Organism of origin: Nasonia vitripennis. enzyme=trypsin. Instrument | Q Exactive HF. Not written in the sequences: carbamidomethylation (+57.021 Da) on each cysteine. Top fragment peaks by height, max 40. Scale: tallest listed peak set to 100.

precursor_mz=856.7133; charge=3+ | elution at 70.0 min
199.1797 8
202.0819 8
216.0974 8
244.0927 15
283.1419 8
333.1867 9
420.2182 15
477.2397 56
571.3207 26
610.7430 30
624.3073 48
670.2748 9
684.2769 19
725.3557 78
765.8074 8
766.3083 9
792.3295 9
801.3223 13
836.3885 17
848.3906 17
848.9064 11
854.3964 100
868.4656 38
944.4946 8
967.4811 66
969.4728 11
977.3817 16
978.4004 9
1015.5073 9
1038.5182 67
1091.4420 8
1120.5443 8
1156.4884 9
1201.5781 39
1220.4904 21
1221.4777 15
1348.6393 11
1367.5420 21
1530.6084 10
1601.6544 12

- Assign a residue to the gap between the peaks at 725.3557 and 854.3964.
  Between the peaks lies a gap of 129.0407, matching glutamate (E), for which the residue mass is 129.0426.

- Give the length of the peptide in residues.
  23 residues in total.

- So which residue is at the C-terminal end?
  Arginine, i.e. R.

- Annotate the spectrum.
  y8 = 854.40; y7 = 725.36; y10 = 1038.52; y9 = 967.48; y5 = 477.24; y6 = 624.31; y11 = 1201.58; b11²⁺ = 610.74; b12 = 1367.54; b11 = 1220.49; b12²⁺ = 684.28; y8-H2O = 836.39; b3 = 244.09; y4 = 420.22; b14²⁺ = 801.32; b14 = 1601.65; y12 = 1348.64; b13 = 1530.61; b13²⁺ isotope = 766.31; b11-CH4SO = 1156.49; y3 = 333.19; b10 = 1091.44; a3 = 216.10; b13²⁺ = 765.81

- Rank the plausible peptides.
  GGEATRM(+15.99)EENEFYAIETFGSTGR
Conf.: near certain
Lower-ranked matches: n/a

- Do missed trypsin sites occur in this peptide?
  1, namely after R6.

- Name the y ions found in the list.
  y3, y4, y5, y6, y7, y8, y9, y10, y11 and y12.